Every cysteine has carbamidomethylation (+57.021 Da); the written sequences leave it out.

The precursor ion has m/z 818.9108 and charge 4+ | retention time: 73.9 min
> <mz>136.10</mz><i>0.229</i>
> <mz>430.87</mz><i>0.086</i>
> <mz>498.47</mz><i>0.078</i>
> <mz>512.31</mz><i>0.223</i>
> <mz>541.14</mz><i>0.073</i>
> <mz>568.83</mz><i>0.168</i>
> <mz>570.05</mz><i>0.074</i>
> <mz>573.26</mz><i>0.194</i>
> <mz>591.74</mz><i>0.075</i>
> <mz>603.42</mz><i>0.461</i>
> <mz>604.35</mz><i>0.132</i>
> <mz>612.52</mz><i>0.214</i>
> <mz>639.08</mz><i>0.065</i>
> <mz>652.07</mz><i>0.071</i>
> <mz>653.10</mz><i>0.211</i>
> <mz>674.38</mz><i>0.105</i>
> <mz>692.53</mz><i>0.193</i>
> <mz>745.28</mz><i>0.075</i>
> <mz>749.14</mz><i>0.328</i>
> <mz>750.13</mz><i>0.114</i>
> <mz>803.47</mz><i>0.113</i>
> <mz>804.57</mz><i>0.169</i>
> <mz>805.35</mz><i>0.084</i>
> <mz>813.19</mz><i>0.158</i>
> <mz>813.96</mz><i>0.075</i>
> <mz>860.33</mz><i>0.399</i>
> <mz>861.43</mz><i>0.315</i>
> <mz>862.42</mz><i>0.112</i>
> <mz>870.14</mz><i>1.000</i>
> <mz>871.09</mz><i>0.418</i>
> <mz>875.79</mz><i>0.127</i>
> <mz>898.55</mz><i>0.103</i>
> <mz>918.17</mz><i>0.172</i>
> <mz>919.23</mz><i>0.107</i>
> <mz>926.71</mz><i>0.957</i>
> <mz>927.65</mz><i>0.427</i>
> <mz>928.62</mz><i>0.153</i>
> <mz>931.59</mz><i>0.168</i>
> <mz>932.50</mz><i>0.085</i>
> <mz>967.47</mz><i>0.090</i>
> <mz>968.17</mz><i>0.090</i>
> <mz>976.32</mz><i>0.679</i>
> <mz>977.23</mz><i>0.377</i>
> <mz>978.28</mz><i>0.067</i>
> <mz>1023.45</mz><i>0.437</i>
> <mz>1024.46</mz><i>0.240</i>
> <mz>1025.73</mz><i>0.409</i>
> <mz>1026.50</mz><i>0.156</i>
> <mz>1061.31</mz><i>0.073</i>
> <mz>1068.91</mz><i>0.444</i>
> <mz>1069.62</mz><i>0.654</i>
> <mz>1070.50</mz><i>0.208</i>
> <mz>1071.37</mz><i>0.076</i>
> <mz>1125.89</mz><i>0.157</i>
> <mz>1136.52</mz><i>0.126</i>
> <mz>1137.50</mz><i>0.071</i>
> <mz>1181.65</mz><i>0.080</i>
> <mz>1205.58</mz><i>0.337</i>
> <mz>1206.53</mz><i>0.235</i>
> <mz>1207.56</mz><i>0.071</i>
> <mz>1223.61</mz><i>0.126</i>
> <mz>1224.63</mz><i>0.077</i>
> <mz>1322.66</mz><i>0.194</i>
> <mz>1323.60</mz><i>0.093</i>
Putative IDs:
1. AITSAQGEHQINQIALSPSGTM(ox)LYAASGNAVR (toss-up, 60%)
2. PTCPRTFYIPSSSKRPCSATISYRPVSR at M+1 (long shot, 10%)
More than one sequence is compatible with the scan.
Identified fragments under the best match: 136.10 -> Imm-Y, 498.47 -> y5-18, 512.31 -> b10(2+), 568.83 -> b11(2+), 603.42 -> y6, 604.35 -> y6 iso1, 674.38 -> y7, 745.28 -> y8, 1023.45 -> b10, 1024.46 -> b10 iso1, 1068.91 -> y21(2+), 1125.89 -> y22(2+), 1136.52 -> b11, 1137.50 -> b11 iso1, 1322.66 -> y25(2+)

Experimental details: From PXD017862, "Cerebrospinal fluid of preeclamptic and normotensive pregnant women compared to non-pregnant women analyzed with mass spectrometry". The sample originates from Homo sapiens. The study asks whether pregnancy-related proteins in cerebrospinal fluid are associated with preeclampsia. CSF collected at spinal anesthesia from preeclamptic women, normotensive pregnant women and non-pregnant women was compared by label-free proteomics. CSF (1 mL) taken before anesthetic administration, centrifuged within one hour, stored at -80 °C; label-free LC-MS/MS on an Orbitrap Fusion Lumos. Conditions of this sample: material: cerebrospinal fluid. Proteolysis: trypsin. What were the spectra measured on? Orbitrap Fusion Lumos. Expect fragment mass errors of up to 0.5 m/z.